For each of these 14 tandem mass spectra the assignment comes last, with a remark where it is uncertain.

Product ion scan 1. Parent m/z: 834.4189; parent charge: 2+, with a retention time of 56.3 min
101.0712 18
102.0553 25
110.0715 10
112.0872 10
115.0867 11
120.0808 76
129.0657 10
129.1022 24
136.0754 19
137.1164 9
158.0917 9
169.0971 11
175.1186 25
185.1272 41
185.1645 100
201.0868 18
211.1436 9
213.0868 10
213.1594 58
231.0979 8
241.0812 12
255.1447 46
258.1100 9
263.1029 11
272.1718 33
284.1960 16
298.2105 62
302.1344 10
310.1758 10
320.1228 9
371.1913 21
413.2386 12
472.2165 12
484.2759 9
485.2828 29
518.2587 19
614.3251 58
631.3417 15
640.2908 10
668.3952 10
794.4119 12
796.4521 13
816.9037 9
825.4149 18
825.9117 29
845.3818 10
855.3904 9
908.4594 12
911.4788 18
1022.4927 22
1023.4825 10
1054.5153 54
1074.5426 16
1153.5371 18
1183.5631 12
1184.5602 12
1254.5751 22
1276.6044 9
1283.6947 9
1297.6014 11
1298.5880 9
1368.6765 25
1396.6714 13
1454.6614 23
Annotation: -
Candidates: unassigned
Measured neutral mass: 1666.823 Da

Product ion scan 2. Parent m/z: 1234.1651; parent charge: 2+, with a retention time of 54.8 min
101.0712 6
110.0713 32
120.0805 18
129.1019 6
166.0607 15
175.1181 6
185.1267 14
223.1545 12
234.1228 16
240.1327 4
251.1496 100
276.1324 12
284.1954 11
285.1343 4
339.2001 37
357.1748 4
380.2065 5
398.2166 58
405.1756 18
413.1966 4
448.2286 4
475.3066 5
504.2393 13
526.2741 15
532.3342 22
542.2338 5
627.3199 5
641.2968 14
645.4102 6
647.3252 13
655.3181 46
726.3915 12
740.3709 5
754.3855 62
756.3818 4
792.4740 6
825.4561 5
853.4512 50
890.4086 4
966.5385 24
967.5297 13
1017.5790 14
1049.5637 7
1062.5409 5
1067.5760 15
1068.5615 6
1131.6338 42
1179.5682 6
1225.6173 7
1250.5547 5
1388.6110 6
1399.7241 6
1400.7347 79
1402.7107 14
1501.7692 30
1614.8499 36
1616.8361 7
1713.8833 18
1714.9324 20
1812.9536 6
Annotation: 185.1267 (y1 +R[+10.0083]), 339.2001 (y3 +PG), 475.3066 (y4 +K[+8.0142]), 532.3342 (y5 +G), 645.4102 (y6 +L), 792.4740 (y7 +F), 1017.5790 (y9 +PQ), 1131.6338 (y10 +N), 1400.7347 (y13 +PGD), 1501.7692 (y14 +T), 1614.8499 (y15 +L), 251.1496 (b2 +LH), 398.2166 (b3 +F), 526.2741 (b4 +Q), 655.3181 (b5 +E), 754.3855 (b6 +V), 853.4512 (b7 +V), 966.5385 (b8 +L), 1067.5760 (b9 +T), 380.2065 (b3-H2O), 1049.5637 (b9-H2O), 223.1545 (a2), 627.3199 (a5), 726.3915 (a6), 825.4561 (a7), 276.1324 (int FQ), 285.1343 (int HF), 357.1748 (int QEV), 405.1756 (int FQE), 504.2393 (int FQEV), 542.2338 (int HFQE), 101.0712 (Q immonium), 110.0713 (H immonium), 120.0805 (F immonium)
Candidates: {"LHFQEVVLTPGDNPQFLGK[+8.0142]PGR[+10.0083]": "99%"}
Source protein: TATA box-binding protein-associated factor RNA polymerase I subunit C (TAF1C, Q15572) | Measured neutral mass: 2466.316 Da

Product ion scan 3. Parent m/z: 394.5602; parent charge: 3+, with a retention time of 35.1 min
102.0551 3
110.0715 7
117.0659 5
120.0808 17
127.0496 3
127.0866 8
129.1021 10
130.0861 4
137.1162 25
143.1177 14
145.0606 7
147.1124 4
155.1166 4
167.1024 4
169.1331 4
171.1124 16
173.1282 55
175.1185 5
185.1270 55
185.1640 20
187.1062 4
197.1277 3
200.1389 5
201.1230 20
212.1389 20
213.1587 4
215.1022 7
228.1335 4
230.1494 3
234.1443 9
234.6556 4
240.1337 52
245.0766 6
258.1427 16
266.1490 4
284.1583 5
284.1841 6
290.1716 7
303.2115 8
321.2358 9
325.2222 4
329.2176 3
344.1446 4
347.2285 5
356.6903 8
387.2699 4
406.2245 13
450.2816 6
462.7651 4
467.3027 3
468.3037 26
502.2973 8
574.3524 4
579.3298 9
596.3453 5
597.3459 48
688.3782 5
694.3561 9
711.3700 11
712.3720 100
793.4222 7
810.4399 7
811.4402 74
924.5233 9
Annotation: -
Candidates: unknown
Measured neutral mass: 1180.659 Da

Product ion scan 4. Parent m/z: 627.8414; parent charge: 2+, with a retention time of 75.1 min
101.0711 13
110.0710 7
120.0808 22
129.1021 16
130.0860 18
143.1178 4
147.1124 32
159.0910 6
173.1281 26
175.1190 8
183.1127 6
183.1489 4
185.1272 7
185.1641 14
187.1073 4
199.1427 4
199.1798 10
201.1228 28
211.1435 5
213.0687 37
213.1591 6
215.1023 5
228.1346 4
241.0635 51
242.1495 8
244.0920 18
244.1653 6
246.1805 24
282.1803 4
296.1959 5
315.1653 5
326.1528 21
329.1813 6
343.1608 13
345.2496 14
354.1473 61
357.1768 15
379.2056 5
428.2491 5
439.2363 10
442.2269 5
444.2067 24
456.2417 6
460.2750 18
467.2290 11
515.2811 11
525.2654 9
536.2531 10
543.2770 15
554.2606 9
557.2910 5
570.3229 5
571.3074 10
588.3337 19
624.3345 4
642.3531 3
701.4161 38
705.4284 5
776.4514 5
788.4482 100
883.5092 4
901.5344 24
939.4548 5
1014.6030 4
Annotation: 147.1124 (y1 +K), 246.1805 (y2 +V), 345.2496 (y3 +V), 460.2750 (y4 +D), 588.3337 (y5 +Q), 701.4161 (y6 +L), 788.4482 (y7 +S), 901.5344 (y8 +L), 241.0635 (b2 +C[+39.9949]P), 354.1473 (b3 +I), 467.2290 (b4 +L), 554.2606 (b5 +S), 129.1021 (y1-H2O), 130.0860 (y1-NH3), 570.3229 (y5-H2O), 571.3074 (y5-NH3), 536.2531 (b5-H2O), 213.0687 (a2), 326.1528 (a3), 439.2363 (a4), 173.1281 (int LS-CO), 183.1127 (int LS-H2O), 183.1489 (int PI-CO), 187.1073 (int DV-CO), 199.1427 (int VV), 201.1228 (int LS), 211.1435 (int PI), 215.1023 (int DV), 242.1495 (int LQ), 244.0920 (int QD), 329.1813 (int SLQ), 343.1608 (int QDV), 357.1768 (int LQD), 442.2269 (int QDVV), 444.2067 (int SLQD), 456.2417 (int LQDV), 101.0711 (Q immonium)
Candidates: {"C[+39.9949]PILSLQDVVK": "75%"}
Measured neutral mass: 1253.668 Da

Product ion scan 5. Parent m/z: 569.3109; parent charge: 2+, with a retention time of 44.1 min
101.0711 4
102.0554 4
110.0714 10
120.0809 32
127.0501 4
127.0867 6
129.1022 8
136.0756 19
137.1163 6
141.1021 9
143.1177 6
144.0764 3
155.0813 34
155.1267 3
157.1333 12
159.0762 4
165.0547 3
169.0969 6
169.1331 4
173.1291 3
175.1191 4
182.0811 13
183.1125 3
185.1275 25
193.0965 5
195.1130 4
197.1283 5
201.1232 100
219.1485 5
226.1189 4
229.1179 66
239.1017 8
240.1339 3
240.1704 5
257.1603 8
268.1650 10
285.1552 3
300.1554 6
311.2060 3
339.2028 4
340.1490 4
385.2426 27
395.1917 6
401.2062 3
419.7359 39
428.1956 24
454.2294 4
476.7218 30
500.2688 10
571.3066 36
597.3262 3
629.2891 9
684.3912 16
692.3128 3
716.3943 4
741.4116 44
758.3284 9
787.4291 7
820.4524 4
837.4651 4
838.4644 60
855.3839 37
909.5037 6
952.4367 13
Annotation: 185.1275 (y1 +R[+10.0083]), 385.2426 (y3 +SL), 500.2688 (y4 +D), 571.3066 (y5 +A), 684.3912 (y6 +I), 741.4116 (y7 +G), 838.4644 (y8 +P), 419.7359 (y8^2), 909.5037 (y9 +A), 229.1179 (b2 +DL), 300.1554 (b3 +A), 454.2294 (b5 +PG), 820.4524 (y8-H2O), 201.1232 (a2), 127.0867 (int PG-CO), 141.1021 (int AP-CO), 155.0813 (int PG), 169.0969 (int AP), 226.1189 (int APG), 268.1650 (int PGI), 339.2028 (int LAPG)
Candidates: {"DLAPGIADSLR[+10.0083]": "99%"}
Source protein: DNA-directed RNA polymerase I subunit RPA2 (POLR1B, Q9H9Y6) | Measured neutral mass: 1136.607 Da

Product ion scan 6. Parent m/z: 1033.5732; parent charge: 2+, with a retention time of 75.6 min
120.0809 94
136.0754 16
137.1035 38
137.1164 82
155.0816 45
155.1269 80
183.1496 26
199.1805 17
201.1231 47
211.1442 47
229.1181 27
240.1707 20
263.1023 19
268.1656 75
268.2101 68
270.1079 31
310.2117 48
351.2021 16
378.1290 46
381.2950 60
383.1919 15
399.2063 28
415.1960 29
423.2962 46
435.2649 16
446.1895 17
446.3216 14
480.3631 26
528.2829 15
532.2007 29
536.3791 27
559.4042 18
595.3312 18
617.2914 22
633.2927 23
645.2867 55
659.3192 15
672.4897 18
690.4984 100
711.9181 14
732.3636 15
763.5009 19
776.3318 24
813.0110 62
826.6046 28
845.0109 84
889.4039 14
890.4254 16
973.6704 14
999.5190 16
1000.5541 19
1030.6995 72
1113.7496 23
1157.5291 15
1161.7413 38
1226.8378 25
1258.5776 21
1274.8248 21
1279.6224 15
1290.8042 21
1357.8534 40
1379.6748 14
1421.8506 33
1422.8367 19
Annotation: 155.1269 (y1 +K[+8.0142]), 268.2101 (y2 +L), 381.2950 (y3 +L), 480.3631 (y4 +V), 690.4984 (y6 +PL), 826.6046 (y7 +K[+8.0142]), 973.6704 (y8 +F), 1030.6995 (y9 +G), 1161.7413 (y10 +M), 1274.8248 (y11 +L), 1421.8506 (y12 +M[+15.9949]), 845.0109 (y15^2 +PGL), 263.1023 (b2 +FD), 378.1290 (b3 +D), 532.2007 (b5 +PG), 645.2867 (b6 +L), 137.1164 (y1-H2O), 1357.8534 (y12-CH4SO), 813.0110 (y15-CH4SO^2), 617.2914 (a6), 155.0816 (int PG), 183.1496 (int PL-CO), 211.1442 (int PL), 268.1656 (int PGL), 270.1079 (int DPG), 310.2117 (int PLV), 383.1919 (int DPGL), 423.2962 (int PLVL), 446.3216 (int K[+8.0142]PLV), 528.2829 (int PGLM[+15.9949]L), 536.3791 (int PLVLL), 120.0809 (F immonium)
Candidates: {"FDDPGLM[+15.9949]LMGFK[+8.0142]PLVLLK[+8.0142]": "80%", "FDDPGLMLM[+15.9949]GFK[+8.0142]PLVLLK[+8.0142]": "15%"}
Source protein: X-ray repair cross-complementing protein 6 (XRCC6, P12956) | Measured neutral mass: 2065.132 Da

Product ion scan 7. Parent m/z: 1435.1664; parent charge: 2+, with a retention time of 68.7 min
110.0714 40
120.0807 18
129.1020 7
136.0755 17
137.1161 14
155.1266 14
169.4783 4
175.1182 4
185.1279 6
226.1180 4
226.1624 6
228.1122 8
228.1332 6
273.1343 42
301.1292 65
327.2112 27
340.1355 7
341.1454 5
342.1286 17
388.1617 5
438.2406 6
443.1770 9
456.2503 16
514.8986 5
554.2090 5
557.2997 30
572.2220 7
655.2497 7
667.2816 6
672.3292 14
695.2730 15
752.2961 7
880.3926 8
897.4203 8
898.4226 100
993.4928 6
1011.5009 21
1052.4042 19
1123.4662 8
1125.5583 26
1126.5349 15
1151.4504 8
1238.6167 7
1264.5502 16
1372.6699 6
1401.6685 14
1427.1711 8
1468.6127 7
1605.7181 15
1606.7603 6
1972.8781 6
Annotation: 155.1266 (y1 +K[+8.0142]), 226.1624 (y2 +A), 327.2112 (y3 +T), 456.2503 (y4 +E), 557.2997 (y5 +T), 672.3292 (y6 +D), 898.4226 (y8 +PE), 1011.5009 (y9 +L), 1125.5583 (y10 +N), 1238.6167 (y11 +I), 301.1292 (b2 +HY), 388.1617 (b3 +S), 695.2730 (b6 +SGY), 752.2961 (b7 +G), 1052.4042 (b10 +QGD), 1264.5502 (b12 +VL), 137.1161 (y1-H2O), 438.2406 (y4-H2O), 993.4928 (y9-H2O), 273.1343 (a2), 667.2816 (a6), 228.1332 (int IN), 342.1286 (int PED), 443.1770 (int PEDT), 572.2220 (int PEDTE), 110.0714 (H immonium), 120.0807 (F immonium), 136.0755 (Y immonium)
Candidates: {"HYSSGYGQGDVLGFYINLPEDTETAK[+8.0142]": "90%"}
Source protein: Set1/Ash2 histone methyltransferase complex subunit ASH2 (ASH2L, Q9UBL3) | Measured neutral mass: 2868.318 Da

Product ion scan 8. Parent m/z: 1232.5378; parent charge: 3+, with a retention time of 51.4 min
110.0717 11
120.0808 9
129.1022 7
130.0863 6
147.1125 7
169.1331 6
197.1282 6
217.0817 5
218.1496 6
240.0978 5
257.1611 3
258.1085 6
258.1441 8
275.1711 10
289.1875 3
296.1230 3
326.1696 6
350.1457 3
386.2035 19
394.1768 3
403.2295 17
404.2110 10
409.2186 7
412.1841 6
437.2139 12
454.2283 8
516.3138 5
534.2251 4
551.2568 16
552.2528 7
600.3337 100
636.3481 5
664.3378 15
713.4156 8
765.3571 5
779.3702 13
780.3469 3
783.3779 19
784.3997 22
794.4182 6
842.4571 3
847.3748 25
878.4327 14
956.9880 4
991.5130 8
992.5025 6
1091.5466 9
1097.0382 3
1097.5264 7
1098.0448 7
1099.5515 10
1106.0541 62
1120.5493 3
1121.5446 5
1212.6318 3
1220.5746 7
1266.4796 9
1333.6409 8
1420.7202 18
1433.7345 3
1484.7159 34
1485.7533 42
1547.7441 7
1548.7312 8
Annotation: 147.1125 (y1 +K), 275.1711 (y2 +Q), 404.2110 (y3 +E), 600.3337 (y5 +PV), 713.4156 (y6 +I), 842.4571 (y7 +E), 1099.5515 (y9 +EQ), 1212.6318 (y10 +I), 1266.4796 (b11), 129.1022 (y1-H2O), 130.0863 (y1-NH3), 257.1611 (y2-H2O), 258.1441 (y2-NH3), 386.2035 (y3-H2O), 326.1696 (int PVE), 454.2283 (int PVEQ), 110.0717 (H immonium), 120.0808 (F immonium)
Candidates: {"N[+0.9840]GFPHPEPDC[+57.0215]NPSEAASEESNSEIEQEIPVEQK": "65%", "NGFPHPEPDC[+57.0215]N[+0.9840]PSEAASEESNSEIEQEIPVEQK": "15%"}
Measured neutral mass: 3694.592 Da

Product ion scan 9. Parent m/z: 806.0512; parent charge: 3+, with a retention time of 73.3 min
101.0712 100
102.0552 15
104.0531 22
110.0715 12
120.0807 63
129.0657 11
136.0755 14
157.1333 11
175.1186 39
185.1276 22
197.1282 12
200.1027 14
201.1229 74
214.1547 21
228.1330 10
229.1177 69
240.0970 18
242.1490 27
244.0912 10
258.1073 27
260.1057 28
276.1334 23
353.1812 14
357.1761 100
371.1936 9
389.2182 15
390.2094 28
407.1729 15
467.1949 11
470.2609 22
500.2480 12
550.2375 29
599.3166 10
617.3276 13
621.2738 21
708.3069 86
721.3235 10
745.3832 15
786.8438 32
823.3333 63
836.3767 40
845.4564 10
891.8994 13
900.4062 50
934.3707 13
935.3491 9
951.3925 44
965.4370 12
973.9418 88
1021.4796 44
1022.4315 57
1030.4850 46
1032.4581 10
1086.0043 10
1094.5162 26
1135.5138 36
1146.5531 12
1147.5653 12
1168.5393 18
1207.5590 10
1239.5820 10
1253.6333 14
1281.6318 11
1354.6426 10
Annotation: -
Candidates: no peptide assigned
Measured neutral mass: 2415.132 Da

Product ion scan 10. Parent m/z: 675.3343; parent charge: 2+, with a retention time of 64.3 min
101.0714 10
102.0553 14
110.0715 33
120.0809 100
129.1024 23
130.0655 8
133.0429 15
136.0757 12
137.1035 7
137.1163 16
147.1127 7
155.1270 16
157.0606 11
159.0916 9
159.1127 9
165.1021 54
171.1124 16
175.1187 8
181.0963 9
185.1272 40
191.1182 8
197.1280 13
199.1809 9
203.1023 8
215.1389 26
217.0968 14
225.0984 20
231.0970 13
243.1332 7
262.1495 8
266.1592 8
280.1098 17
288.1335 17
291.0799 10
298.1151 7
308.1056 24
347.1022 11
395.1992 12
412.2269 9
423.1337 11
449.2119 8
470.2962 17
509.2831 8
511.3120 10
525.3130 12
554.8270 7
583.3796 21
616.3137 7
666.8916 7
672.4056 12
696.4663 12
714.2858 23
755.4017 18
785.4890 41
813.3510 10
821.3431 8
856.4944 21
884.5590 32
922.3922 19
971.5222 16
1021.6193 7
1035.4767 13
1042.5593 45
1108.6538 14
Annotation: 185.1272 (y1 +R[+10.0083]), 470.2962 (y4 +TAL), 583.3796 (y5 +I), 696.4663 (y6 +I), 856.4944 (y7 +C[+57.0215]), 971.5222 (y8 +D), 1042.5593 (y9 +A), 308.1056 (b2 +FC[+57.0215]), 280.1098 (a2), 347.1022 (int C[+57.0215]AD), 120.0809 (F immonium), 133.0429 (C(cam) immonium)
Candidates: {"FC[+57.0215]ADC[+57.0215]IITALR[+10.0083]": "99%"}
Source protein: E3 ubiquitin-protein ligase RING2 (RNF2, Q99496) | Measured neutral mass: 1348.654 Da

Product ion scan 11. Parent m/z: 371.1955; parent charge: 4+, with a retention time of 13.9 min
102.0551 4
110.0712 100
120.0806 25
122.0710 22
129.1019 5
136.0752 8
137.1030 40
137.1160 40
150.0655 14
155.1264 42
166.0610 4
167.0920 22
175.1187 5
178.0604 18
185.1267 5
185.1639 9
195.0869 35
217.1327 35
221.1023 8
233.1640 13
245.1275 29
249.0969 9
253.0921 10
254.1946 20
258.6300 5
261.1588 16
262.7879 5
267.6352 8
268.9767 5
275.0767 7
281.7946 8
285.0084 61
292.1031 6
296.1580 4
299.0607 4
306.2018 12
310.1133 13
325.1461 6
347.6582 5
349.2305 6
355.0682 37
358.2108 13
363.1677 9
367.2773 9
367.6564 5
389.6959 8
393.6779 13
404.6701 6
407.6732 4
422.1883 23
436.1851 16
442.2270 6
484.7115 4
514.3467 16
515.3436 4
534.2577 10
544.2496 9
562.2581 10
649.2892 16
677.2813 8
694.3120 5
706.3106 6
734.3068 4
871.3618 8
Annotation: 155.1264 (y1 +K[+8.0142]), 254.1946 (y2 +V), 367.2773 (y3 +L), 514.3467 (y4 +F), 306.2018 (y5^2 +P), 195.0869 (b2 +GH), 310.1133 (b3 +D), 734.3068 (b6 +ER[+10.0083]E), 367.6564 (b6^2), 871.3618 (b7 +H), 436.1851 (b7^2), 484.7115 (b8^2 +P), 137.1160 (y1-H2O), 292.1031 (b3-H2O), 167.0920 (a2), 706.3106 (a6), 358.2108 (int PFL), 562.2581 (int ER[+10.0083]EH), 102.0551 (E immonium), 110.0712 (H immonium), 120.0806 (F immonium)
Candidates: {"GHDER[+10.0083]EHPFLVK[+8.0142]": "99%"}
Source protein: DNA-dependent protein kinase catalytic subunit (PRKDC, P78527) | Measured neutral mass: 1480.753 Da

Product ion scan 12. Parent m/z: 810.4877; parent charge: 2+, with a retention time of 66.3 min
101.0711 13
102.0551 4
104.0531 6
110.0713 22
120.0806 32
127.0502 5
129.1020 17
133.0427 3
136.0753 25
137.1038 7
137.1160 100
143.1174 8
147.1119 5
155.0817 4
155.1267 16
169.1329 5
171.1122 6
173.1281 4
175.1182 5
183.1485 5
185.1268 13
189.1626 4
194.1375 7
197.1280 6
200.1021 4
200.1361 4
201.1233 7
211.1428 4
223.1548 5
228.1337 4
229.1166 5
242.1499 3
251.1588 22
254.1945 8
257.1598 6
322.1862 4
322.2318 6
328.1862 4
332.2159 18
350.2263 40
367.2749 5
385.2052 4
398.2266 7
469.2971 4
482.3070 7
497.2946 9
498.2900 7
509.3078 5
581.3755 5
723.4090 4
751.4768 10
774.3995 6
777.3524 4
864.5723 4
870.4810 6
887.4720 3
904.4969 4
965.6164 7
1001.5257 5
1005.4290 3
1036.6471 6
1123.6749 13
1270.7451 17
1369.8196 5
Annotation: 155.1267 (y1 +K[+8.0142]), 254.1945 (y2 +V), 367.2749 (y3 +I), 482.3070 (y4 +D), 581.3755 (y5 +V), 751.4768 (y7 +GL), 864.5723 (y8 +L), 965.6164 (y9 +T), 1036.6471 (y10 +A), 1123.6749 (y11 +S), 1270.7451 (y12 +F), 1369.8196 (y13 +V), 251.1588 (b3 +GGK[+8.0142]), 350.2263 (b4 +V), 497.2946 (b5 +F), 137.1160 (y1-H2O), 332.2159 (b4-H2O), 322.2318 (a4), 469.2971 (a5), 328.1862 (int LVD), 385.2052 (int GLVD), 120.0806 (F immonium)
Candidates: {"GGK[+8.0142]VFSATLGLVDIVK[+8.0142]": "99%"}
Source protein: Poly [ADP-ribose] polymerase 1 (PARP1, P09874) | Measured neutral mass: 1618.961 Da

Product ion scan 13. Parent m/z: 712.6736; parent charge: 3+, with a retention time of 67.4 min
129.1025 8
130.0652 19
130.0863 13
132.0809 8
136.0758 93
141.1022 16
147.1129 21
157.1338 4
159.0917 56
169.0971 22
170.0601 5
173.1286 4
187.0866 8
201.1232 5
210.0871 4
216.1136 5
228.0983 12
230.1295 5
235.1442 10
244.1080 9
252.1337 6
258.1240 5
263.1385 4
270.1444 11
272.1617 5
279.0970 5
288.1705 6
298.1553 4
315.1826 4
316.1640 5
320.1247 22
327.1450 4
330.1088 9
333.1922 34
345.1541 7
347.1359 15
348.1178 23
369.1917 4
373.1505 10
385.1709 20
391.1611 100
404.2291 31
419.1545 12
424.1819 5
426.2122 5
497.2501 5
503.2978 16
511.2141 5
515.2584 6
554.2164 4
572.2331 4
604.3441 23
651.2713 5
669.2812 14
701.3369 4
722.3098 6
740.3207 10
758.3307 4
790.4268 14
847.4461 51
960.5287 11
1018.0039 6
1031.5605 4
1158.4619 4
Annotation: 147.1129 (y1 +K), 333.1922 (y2 +W), 404.2291 (y3 +A), 503.2978 (y4 +V), 604.3441 (y5 +T), 790.4268 (y6 +W), 847.4461 (y7 +G), 960.5287 (y8 +L), 1031.5605 (y9 +A), 279.0970 (b2 +YD), 348.1178 (b3 +S[-18.0106]), 419.1545 (b4 +A), 129.1025 (y1-H2O), 130.0863 (y1-NH3), 315.1826 (y2-H2O), 316.1640 (y2-NH3), 330.1088 (b3-H2O), 1158.4619 (b13-H2O), 320.1247 (a3), 391.1611 (a4), 141.1022 (int AP-CO), 169.0971 (int AP), 173.1286 (int TV-CO), 201.1232 (int TV), 216.1136 (int GW-CO), 230.1295 (int AW-CO), 244.1080 (int GW), 252.1337 (int PAT-H2O), 258.1240 (int AW), 270.1444 (int PAT), 272.1617 (int TVA), 327.1450 (int GWT-H2O), 345.1541 (int GWT), 385.1709 (int PATD), 136.0758 (Y immonium), 159.0917 (W immonium)
Candidates: {"YDS[-18.0106]APATDGSGTALGWTVAWK": "65%", "YDSAPATD[-18.0106]GSGTALGWTVAWK": "5%", "YD[-18.0106]SAPATDGSGTALGWTVAWK": "5%"}
Measured neutral mass: 2134.999 Da

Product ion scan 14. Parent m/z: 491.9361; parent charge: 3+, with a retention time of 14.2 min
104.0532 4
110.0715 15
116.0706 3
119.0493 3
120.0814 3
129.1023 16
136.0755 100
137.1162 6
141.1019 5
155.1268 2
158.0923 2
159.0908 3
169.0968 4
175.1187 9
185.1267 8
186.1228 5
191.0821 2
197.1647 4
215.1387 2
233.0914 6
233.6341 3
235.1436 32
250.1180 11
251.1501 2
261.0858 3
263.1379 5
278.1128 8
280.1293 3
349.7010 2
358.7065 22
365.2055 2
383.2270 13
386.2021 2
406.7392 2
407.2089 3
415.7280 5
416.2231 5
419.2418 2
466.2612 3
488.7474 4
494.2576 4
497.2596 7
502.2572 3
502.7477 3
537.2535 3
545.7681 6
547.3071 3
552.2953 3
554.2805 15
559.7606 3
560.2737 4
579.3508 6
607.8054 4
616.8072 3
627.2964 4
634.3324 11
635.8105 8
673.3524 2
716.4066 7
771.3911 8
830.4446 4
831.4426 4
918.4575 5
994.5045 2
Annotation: 175.1187 (y1 +R), 419.2418 (y3 +LM), 547.3071 (y4 +Q), 634.3324 (y5 +S), 771.3911 (y6 +H), 386.2021 (y6^2), 918.4575 (y7 +F), 552.2953 (y8^2 +K[+57.0215]), 616.8072 (y9^2 +E), 673.3524 (y10^2 +I), 158.0923 (y1-NH3), 607.8054 (y9-H2O^2), 104.0532 (M immonium), 110.0715 (H immonium), 120.0814 (F immonium)
Candidates: {"KIEK[+57.0215]FHSQLMR": "60%", "KIE[+57.0215]KFHSQLMR": "15%"}
Measured neutral mass: 1472.786 Da

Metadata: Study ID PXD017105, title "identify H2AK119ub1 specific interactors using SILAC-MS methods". In terms of species, the sample is from Homo sapiens. SILAC-labelled 293T nuclear extract; pull-down with biotinylated H2A or H2AK119ub1 mononucleosomes on streptavidin beads; light and heavy eluates combined, in-gel digested; nano-LC-MS/MS on Easy nLC 1000 with Q Exactive. Experimental condition: strain: HEK293T; material: nuclear extract pull-down; extract: mononucleosome pull-down, in-gel digest; bait: H2AK119ub1 mononucleosome and unmodified H2A mononucleosome mixed. Protease used: trypsin. Mass spectrometer: Q Exactive. Fragmentation method: HCD.